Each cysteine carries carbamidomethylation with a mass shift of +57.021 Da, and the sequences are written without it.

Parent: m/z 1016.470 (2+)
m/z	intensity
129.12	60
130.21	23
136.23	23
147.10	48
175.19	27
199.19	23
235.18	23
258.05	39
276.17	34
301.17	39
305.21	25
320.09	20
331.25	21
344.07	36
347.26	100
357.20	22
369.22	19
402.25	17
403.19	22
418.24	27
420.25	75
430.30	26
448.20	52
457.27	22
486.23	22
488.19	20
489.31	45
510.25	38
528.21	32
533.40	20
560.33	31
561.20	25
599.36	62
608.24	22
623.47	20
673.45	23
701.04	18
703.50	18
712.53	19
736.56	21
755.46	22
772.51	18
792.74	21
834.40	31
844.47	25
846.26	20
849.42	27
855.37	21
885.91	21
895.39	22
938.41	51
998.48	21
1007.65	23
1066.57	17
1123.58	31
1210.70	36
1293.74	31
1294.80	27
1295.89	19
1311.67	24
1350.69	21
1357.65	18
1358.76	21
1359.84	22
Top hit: AGDGFICTSGKGEELYAEK
Assignment confidence: almost certain, 99%
Close rivals: none
Modified residues: only the fixed ones | Monoisotopic mass: 2030.9255 Da | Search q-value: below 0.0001 | Protein match: F420-dependent glucose-6-phosphate dehydrogenase (fgd, A0QQJ4) | Position in protein: 188-206 | Protein's organism: Mycolicibacterium smegmatis | Precursor neutral mass: 2030.925 Da
Ion assignments: [(147.10, "y1"), (276.17, "y2"), (347.26, "y3"), (510.25, "y4"), (623.47, "y5"), (938.41, "y8"), (1066.57, "y9"), (1123.58, "y10"), (1210.70, "y11"), (1311.67, "y12"), (736.56, "y13++"), (129.12, "b2"), (301.17, "b4"), (448.20, "b5"), (430.30, "b5-H2O"), (420.25, "a5"), (1007.65, "precursor-H2O++"), (136.23, "immonium Y")]

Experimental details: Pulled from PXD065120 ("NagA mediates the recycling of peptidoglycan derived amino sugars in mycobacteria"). Derived from Mycolicibacterium smegmatis. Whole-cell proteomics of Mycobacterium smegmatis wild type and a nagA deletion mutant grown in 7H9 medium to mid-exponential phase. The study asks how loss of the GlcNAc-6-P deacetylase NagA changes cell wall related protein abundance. The sample: material: whole cells; medium: Middlebrook 7H9; time: mid-exponential phase (OD600 0.8); genotype: wild type. The sample was digested using trypsin. Spectra from Orbitrap Fusion. Low-resolution MS/MS; allow 0.5 m/z on fragment masses.